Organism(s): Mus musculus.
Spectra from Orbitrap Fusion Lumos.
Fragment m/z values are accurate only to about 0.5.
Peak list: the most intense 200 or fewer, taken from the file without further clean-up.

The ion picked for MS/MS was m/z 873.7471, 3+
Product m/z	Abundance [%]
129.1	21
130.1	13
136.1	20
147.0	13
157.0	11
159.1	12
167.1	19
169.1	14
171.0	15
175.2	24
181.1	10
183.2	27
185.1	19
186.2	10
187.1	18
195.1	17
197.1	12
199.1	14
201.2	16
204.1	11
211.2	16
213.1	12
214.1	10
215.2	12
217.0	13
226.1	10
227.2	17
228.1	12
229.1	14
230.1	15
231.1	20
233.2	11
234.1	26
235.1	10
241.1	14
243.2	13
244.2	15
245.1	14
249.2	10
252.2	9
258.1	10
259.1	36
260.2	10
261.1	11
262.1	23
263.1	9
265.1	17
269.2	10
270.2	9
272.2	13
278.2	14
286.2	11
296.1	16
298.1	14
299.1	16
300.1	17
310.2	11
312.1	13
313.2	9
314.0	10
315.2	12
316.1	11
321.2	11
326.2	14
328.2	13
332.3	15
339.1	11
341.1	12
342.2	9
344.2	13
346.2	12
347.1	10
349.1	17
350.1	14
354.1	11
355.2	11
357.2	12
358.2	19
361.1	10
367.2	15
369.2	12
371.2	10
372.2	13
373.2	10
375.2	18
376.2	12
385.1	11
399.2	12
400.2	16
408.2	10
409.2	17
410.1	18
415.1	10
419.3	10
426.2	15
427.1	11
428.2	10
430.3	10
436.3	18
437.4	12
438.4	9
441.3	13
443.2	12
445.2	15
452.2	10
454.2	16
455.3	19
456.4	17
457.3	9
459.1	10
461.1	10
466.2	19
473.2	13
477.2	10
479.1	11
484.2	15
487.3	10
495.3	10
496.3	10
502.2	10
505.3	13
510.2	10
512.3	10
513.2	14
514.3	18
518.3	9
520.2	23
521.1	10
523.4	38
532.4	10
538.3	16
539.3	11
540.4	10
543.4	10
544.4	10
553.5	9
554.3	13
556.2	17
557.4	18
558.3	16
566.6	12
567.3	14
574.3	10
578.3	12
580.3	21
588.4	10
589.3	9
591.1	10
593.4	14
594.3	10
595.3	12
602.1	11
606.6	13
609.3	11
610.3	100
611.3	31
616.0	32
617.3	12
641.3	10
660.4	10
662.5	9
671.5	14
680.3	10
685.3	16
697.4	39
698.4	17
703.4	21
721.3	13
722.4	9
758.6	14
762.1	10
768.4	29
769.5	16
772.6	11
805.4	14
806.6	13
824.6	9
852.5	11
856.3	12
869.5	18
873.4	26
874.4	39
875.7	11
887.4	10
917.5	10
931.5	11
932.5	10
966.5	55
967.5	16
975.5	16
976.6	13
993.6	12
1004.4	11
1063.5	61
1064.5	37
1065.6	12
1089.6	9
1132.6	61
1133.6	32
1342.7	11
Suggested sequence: EEITTFIDETPLPS(ph)PTASPGPSPR, probability 0.98
Calculated mass: 2618.2153 Da; Protein match: Probable G-protein coupled receptor 162 (Gpr162, Q3UN16); Neutral mass: 2618.219 Da; Residues the ladder does not order: F6-L12, P13-S14, G20-S22
Assignments:
| m/z | ion |
|---|---|
| 175.2 | y1 |
| 231.1 | a2 |
| 241.1 | b2-H2O |
| 259.1 | b2 |
| 272.2 | y2 |
| 344.2 | a3 |
| 372.2 | b3 |
| 473.2 | b4 |
| 513.2 | y5 |
| 556.2 | b5-H2O |
| 574.3 | b5 |
| 610.3 | y6 |
| 611.3 | y6 isotope |
| 616.0 | y12²⁺ |
| 697.4 | y7 |
| 698.4 | y7 isotope |
| 703.4 | b6-H2O |
| 721.3 | b6 or y14²⁺ |
| 768.4 | y8 |
| 769.5 | y8 isotope |
| 869.5 | y9 |
| 931.5 | b8-H2O |
| 966.5 | y10 |
| 967.5 | y10 isotope |